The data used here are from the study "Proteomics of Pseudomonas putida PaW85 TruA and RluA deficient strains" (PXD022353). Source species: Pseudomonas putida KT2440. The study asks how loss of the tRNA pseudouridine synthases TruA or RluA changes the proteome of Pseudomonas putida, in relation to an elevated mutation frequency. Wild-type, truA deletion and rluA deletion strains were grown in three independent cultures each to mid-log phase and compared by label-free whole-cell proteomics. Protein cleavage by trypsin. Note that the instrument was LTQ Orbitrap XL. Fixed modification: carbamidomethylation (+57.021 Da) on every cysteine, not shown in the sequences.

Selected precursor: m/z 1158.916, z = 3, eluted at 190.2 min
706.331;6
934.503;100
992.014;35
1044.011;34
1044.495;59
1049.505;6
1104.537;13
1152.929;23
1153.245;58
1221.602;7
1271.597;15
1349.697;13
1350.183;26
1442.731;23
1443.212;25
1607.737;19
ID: LSFDKDAGTVTLEDN(deam)GIGMSREDVIAHLGTIAK, probability 60%; alternatively another sequence or form, probability 40%
Measured neutral mass: 3473.726 Da
Fragment ions:
mz,ion
934.503,y18++
992.014,y19++
1349.697,y26++
1442.731,y28++
706.331,b6
1607.737,b15
1152.929,p-H2O+++
1153.245,p-NH3+++